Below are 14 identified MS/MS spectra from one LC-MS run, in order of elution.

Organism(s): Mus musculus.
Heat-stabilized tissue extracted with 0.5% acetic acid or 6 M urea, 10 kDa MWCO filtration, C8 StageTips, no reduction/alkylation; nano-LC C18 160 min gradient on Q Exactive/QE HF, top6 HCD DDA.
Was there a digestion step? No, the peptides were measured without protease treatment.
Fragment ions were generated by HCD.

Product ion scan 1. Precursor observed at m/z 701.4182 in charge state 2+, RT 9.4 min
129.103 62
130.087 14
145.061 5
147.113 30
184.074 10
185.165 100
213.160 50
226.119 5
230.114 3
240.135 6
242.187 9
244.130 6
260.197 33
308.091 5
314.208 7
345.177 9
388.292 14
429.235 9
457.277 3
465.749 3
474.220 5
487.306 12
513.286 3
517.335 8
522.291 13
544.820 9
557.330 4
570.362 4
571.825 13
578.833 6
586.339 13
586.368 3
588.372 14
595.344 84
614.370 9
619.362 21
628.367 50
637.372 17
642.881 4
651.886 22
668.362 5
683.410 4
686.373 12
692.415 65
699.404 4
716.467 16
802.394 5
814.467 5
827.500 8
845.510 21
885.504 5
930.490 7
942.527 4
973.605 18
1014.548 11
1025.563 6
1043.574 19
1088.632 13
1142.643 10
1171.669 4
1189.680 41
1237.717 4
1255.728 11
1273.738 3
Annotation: 147.11 y1+, 260.20 y2+, 388.29 y3+, 517.34 y4+, 588.37 y5+, 716.47 y6+, 845.51 y7+, 973.61 y8+, 487.31 y8++, 1088.63 y9+, 544.82 y9++, 1189.68 y10+, 595.34 y10++, 651.89 y11++, 213.16 b2+, 314.21 b3+, 429.24 b4+, 557.33 b5+, 686.37 b6+, 814.47 b7+, 885.50 b8+, 1014.55 b9+, 1142.64 b10+, 571.83 b10++, 1255.73 b11+, 628.37 b11++, 129.10 y1-H2O+, 130.09 y1-NH3+, 242.19 y2-H2O+, 570.36 y5-H2O+, 827.50 y7-H2O+, 1171.67 y10-H2O+, 586.34 y10-H2O++, 642.88 y11-H2O++, 668.36 b6-H2O+, 1237.72 b11-H2O+, 619.36 b11-H2O++, 185.17 a2+, 692.42 precursor-H2O++, 244.13 DK internal, 345.18 TDK internal, 457.28 KEKA internal, 474.22 TDKE internal
Interpretation: VITDKEKAEKLK (firm, 99%)
Calculated mass: 1400.8239 Da

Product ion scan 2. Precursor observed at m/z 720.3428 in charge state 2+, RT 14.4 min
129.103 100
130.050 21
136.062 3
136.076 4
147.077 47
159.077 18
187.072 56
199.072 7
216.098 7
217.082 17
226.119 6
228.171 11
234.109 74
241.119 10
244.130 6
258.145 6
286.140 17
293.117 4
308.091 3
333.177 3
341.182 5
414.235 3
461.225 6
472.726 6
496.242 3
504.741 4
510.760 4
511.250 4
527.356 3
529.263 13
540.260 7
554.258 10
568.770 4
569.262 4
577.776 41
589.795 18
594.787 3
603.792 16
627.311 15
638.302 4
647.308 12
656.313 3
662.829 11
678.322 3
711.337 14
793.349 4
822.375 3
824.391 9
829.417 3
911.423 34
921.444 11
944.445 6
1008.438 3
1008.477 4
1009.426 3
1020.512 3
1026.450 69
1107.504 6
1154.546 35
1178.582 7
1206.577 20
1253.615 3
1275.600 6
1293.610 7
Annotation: 147.08 y1+, 234.11 y2+, 333.18 y3+, 496.24 y4+, 824.39 y7+, 911.42 y8+, 1026.45 y9+, 1154.55 y10+, 577.78 y10++, 1253.62 y11+, 627.31 y11++, 662.83 y12++, 187.07 b2+, 286.14 b3+, 414.24 b4+, 529.26 b5+, 829.42 b8+, 944.45 b9+, 472.73 b9++, 1107.50 b10+, 554.26 b10++, 1206.58 b11+, 603.79 b11++, 1293.61 b12+, 647.31 b12++, 130.05 y1-NH3+, 216.10 y2-H2O+, 217.08 y2-NH3+, 1008.44 y9-H2O+, 1009.43 y9-NH3+, 568.77 y10-H2O++, 569.26 y10-NH3++, 511.25 b5-H2O+, 594.79 b11-H2O++, 1275.60 b12-H2O+, 638.30 b12-H2O++, 159.08 a2+, 258.15 a3+, 1178.58 a11+, 711.34 precursor-H2O++, 228.17 VK internal, 244.13 KD internal, 136.08 imm(Y)
Interpretation: DAVKDSGRDYVSQ (firm, 99%)
Calculated mass: 1438.6688 Da

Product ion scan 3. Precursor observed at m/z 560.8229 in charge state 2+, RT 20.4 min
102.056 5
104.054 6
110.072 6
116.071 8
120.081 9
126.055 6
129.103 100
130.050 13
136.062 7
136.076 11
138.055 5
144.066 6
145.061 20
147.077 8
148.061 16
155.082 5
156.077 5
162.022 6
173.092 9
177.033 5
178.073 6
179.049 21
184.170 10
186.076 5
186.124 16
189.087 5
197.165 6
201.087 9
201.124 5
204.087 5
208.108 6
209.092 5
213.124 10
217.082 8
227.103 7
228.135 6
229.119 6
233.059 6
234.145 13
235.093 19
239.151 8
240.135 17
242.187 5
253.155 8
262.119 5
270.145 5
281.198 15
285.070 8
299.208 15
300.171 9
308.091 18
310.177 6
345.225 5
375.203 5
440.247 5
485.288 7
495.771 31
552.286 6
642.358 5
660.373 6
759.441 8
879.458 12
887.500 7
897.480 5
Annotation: 234.15 y2+, 879.46 y8+, 242.19 b2+, 660.37 b6+, 759.44 b7+, 887.50 b8+, 642.36 b6-H2O+, 102.06 imm(E), 120.08 imm(F)
Interpretation: KLFAEAVQKS (good, 90%)
Calculated mass: 1119.6288 Da

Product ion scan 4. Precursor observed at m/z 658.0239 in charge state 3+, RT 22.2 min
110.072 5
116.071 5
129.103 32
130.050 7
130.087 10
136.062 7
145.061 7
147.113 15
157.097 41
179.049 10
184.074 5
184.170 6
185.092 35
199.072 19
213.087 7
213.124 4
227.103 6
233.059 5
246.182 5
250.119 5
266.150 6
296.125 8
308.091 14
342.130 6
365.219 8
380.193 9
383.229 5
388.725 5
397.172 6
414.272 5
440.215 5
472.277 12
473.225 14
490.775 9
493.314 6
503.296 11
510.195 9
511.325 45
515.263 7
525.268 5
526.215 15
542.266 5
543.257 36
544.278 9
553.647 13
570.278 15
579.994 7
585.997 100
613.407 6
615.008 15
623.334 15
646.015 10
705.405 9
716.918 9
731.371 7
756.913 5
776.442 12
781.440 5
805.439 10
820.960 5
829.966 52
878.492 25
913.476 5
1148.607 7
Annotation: 147.11 y1+, 246.18 y2+, 414.27 y4+, 511.33 y5+, 705.41 y7+, 776.44 y8+, 388.73 y8++, 503.30 y10++, 716.92 y14++, 781.44 y15++, 829.97 y16++, 553.65 y16+++, 878.49 y17++, 586.00 y17+++, 615.01 y18+++, 130.05 b1+, 731.37 b14++, 913.48 b18++, 129.10 y1-H2O+, 130.09 y1-NH3+, 820.96 y16-H2O++, 199.07 b2-H2O+, 296.13 b3-H2O+, 266.15 PPA internal, 365.22 PPAV internal, 472.28 KLET internal, 110.07 imm(H)
Interpretation: [+42.0106]-SSPPEGKLETKAGHPPAVK (firm, 99%)
Calculated mass: 1971.0425 Da

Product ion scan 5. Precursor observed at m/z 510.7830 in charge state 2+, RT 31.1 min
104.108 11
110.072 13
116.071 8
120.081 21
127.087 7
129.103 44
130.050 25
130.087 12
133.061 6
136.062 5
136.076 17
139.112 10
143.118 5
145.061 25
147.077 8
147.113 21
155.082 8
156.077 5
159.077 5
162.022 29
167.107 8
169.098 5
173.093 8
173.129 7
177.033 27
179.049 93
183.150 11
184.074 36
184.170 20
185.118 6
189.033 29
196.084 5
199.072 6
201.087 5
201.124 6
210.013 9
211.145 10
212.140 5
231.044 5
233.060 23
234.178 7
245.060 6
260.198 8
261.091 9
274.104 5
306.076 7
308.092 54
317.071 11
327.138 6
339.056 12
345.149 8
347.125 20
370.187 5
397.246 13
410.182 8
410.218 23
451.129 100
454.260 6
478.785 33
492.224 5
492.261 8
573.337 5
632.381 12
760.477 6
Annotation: 147.11 y1+, 260.20 y2+, 632.38 y6+, 760.48 y7+, 454.26 y8++, 261.09 b2+, 129.10 y1-H2O+, 130.09 y1-NH3+, 478.79 precursor-CH4SO++
Interpretation: [+42.0106]-AM[+15.9949]KAVCVLK (good, 90%)
Calculated mass: 1019.5508 Da

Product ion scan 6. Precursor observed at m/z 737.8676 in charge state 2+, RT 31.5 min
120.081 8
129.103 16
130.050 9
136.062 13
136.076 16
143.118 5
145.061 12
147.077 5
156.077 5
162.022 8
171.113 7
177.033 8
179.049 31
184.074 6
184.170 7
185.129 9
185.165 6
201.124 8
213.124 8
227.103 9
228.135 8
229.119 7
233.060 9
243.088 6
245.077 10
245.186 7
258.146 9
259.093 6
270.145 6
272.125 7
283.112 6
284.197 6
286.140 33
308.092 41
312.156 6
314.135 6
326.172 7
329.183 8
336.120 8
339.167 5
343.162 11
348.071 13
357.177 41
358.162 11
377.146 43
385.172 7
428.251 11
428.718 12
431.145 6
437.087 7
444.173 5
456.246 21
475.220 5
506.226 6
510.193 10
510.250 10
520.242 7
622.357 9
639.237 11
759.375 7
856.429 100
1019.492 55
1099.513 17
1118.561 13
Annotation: 759.38 y8+, 856.43 y9+, 428.72 y9++, 1019.49 y10+, 510.25 y10++, 1118.56 y11+, 286.14 b3+, 357.18 b4+, 456.25 b5+, 339.17 b4-H2O+, 145.06 a2+, 258.15 a3+, 329.18 a4+, 428.25 a5+, 284.20 IAV internal, 136.08 imm(Y)
Interpretation: GDIAVYPSGNARPTG (good, 90%)
Calculated mass: 1473.7212 Da

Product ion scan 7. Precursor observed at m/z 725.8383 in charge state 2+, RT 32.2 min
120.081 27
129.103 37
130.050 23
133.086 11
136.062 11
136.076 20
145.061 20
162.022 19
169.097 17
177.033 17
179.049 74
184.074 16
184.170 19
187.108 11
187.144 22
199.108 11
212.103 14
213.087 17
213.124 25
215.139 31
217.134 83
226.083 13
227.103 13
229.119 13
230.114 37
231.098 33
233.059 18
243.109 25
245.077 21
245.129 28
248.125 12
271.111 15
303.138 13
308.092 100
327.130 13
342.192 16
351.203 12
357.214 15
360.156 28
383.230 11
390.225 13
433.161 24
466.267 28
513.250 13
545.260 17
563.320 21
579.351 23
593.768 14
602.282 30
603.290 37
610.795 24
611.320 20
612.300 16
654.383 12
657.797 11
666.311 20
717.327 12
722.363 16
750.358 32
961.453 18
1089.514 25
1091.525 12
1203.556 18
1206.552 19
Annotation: 248.13 y2+, 1091.53 y9+, 1206.55 y10+, 245.13 b2+, 360.16 b3+, 603.29 b5+, 750.36 b6+, 961.45 b8+, 1089.51 b9+, 545.26 b9++, 1203.56 b10+, 602.28 b10++, 666.31 b11++, 230.11 y2-H2O+, 231.10 y2-NH3+, 593.77 b10-NH3++, 657.80 b11-NH3++, 217.13 a2+, 722.36 a6+, 717.33 precursor-NH3++, 120.08 imm(F)
Interpretation: PFDSRFPNQNQT (firm, 99%)
Calculated mass: 1449.6637 Da

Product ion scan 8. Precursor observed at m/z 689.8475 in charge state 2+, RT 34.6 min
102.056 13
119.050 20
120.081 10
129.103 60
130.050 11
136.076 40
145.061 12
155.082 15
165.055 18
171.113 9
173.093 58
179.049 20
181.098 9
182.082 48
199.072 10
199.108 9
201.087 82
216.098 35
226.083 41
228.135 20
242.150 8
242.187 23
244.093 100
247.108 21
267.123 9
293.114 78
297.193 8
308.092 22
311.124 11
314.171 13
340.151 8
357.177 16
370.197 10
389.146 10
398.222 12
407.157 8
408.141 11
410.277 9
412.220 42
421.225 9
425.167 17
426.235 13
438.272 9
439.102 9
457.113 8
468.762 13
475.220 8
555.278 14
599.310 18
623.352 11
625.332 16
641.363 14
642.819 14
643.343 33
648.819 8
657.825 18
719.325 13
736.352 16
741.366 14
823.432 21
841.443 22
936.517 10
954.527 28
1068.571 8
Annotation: 182.08 y1+, 311.12 y2+, 425.17 y3+, 736.35 y6+, 201.09 b2+, 314.17 b3+, 643.34 b6+, 841.44 b8+, 421.23 b8++, 954.53 b9+, 1068.57 b10+, 599.31 b11++, 293.11 y2-H2O+, 407.16 y3-H2O+, 408.14 y3-NH3+, 719.33 y6-NH3+, 625.33 b6-H2O+, 823.43 b8-H2O+, 412.22 b8-H2O++, 936.52 b9-H2O+, 468.76 b9-H2O++, 173.09 a2+, 171.11 PT-CO internal, 181.10 PT-H2O internal, 199.11 PT internal, 216.10 NE-CO internal, 226.08 NE-H2O internal, 228.14 LN internal, 242.19 LK internal, 244.09 NE internal, 357.18 LNE internal, 426.24 NPTL internal, 555.28 PTLNE internal, 102.06 imm(E), 136.08 imm(Y)
Interpretation: AELKSNPTLNEY (firm, 99%)
Calculated mass: 1377.6776 Da

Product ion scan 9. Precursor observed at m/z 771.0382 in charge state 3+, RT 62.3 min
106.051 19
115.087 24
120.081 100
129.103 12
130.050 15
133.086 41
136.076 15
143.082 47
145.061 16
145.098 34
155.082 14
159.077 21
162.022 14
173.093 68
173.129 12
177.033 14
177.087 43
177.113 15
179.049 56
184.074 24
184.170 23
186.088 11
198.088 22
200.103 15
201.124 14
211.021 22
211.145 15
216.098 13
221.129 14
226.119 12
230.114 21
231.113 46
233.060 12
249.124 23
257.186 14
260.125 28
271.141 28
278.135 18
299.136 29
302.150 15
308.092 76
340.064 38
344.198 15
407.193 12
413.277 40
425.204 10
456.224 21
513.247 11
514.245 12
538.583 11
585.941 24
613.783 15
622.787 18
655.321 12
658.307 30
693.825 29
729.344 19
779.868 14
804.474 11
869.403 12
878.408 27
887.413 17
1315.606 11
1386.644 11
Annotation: 106.05 y1+, 177.09 y2+, 278.14 y3+, 425.20 y4+, 143.08 b2+, 271.14 b3+, 456.22 b5+, 622.79 b13++, 1315.61 b14+, 658.31 b14++, 1386.64 b15+, 693.83 b15++, 729.34 b16++, 779.87 b17++, 887.41 b19++, 159.08 y2-H2O+, 260.13 y3-H2O+, 407.19 y4-H2O+, 613.78 b13-H2O++, 878.41 b19-H2O++, 115.09 a2+, 198.09 SGA-H2O internal, 200.10 GAA internal, 216.10 SGA internal, 120.08 imm(F), 136.08 imm(Y)
Interpretation: AAQGQYVHTGSSGAAATQSLFTAS (firm, 99%)
Calculated mass: 2310.0877 Da

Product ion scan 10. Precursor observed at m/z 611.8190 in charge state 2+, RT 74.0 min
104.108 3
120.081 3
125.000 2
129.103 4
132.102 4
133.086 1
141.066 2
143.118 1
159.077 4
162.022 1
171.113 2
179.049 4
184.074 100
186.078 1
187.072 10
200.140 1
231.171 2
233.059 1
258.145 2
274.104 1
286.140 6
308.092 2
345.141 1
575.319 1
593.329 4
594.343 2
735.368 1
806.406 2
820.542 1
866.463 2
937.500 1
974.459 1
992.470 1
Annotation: 132.10 y1+, 231.17 y2+, 866.46 y8+, 937.50 y9+, 187.07 b2+, 286.14 b3+, 992.47 b10+, 974.46 b10-H2O+, 159.08 a2+, 258.15 a3+, 274.10 ASD internal, 345.14 ASDA internal, 120.08 imm(F)
Interpretation: GEVASDAKSFVL (good, 90%)
Calculated mass: 1221.6241 Da

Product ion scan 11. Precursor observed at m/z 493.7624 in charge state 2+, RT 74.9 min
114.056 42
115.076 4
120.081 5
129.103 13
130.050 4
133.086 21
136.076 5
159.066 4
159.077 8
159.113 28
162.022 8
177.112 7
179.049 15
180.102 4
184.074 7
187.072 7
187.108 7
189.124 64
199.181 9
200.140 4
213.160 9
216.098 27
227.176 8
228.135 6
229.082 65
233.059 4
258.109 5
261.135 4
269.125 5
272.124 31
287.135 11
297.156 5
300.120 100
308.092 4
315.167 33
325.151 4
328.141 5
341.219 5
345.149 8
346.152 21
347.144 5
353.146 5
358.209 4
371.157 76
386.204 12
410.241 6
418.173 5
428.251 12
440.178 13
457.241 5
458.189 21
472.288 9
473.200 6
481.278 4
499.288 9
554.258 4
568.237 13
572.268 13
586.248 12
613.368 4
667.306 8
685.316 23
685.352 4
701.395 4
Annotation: 189.12 y2+, 114.06 b1+, 229.08 b2+, 300.12 b3+, 371.16 b4+, 458.19 b5+, 586.25 b6+, 685.32 b7+, 353.15 b4-H2O+, 440.18 b5-H2O+, 568.24 b6-H2O+, 667.31 b7-H2O+, 272.12 a3+, 159.08 AS internal, 187.07 DA internal, 199.18 LL-CO internal, 200.14 QV-CO internal, 213.16 VL internal, 216.10 SQ internal, 227.18 LL internal, 228.14 QV internal, 258.11 DAA internal, 269.13 ASQ-H2O internal, 287.14 ASQ internal, 297.16 SQV-H2O internal, 315.17 SQV internal, 341.22 QVL internal, 386.20 ASQV internal, 428.25 SQVL internal
Interpretation: [+42.0106]-ADAASQVLLG (firm, 99%)
Calculated mass: 985.5080 Da

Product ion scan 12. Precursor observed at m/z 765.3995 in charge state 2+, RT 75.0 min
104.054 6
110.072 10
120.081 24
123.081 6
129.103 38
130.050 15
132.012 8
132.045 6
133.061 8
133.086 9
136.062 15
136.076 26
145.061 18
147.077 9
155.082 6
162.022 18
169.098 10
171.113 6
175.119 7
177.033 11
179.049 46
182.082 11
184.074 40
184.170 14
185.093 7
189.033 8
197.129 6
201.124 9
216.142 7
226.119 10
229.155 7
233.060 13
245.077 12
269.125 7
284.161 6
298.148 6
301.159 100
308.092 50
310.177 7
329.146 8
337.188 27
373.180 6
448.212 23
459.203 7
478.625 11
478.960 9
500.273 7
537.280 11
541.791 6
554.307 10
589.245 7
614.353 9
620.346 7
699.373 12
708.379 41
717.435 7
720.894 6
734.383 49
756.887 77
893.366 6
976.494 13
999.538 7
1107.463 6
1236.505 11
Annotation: 133.06 y1+, 554.31 y5+, 614.35 y11++, 459.20 b3+, 976.49 b8+, 537.28 b9++, 699.37 b12++, 708.38 y7-H2O+, 589.25 b4-NH3+, 756.89 precursor-NH3++, 337.19 APPA internal, 104.05 imm(M), 120.08 imm(F)
Interpretation: [+42.0106]-MERFVVTAPPARN (good, 90%)
Calculated mass: 1528.7820 Da

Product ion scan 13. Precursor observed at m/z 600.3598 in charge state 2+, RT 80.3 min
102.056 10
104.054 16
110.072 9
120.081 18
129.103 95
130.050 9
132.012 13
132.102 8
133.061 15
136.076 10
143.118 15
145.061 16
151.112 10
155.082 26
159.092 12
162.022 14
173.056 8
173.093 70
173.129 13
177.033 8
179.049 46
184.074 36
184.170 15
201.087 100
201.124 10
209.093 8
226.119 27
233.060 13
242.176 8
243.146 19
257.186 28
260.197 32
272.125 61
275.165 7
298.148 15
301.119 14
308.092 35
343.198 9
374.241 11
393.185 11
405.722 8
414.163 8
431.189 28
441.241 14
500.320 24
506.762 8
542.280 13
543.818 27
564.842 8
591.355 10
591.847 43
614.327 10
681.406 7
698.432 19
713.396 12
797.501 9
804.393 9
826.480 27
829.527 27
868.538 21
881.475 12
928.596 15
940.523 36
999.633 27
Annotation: 132.10 y1+, 260.20 y2+, 374.24 y3+, 829.53 y7+, 928.60 y8+, 999.63 y9+, 500.32 y9++, 564.84 y10++, 201.09 b2+, 272.13 b3+, 614.33 b6+, 713.40 b7+, 826.48 b8+, 940.52 b9+, 173.09 a2+, 591.36 precursor-H2O++, 591.85 precursor-NH3++, 102.06 imm(E)
Interpretation: AEAVSRVLNKL (firm, 99%)
Calculated mass: 1198.7034 Da

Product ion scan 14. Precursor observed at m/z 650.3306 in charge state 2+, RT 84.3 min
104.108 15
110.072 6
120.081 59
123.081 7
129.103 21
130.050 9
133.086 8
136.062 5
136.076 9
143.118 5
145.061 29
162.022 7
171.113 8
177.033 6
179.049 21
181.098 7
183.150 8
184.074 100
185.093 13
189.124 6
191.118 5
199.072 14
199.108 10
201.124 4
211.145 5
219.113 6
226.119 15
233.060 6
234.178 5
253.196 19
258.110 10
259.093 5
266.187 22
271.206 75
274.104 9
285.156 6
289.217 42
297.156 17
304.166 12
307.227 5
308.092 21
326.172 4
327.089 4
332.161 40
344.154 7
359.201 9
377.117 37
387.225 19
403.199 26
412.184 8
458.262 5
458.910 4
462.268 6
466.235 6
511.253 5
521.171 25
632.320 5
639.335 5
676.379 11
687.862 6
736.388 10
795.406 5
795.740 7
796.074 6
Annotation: 189.12 y2+, 387.23 y4+, 458.26 y5+, 185.09 b2+, 332.16 b3+, 403.20 b4+, 171.11 y2-H2O+, 304.17 a3+, 120.08 imm(F)
Interpretation: [+42.0106]-AAFAVDPQAPTLG (firm, 99%)
Calculated mass: 1298.6507 Da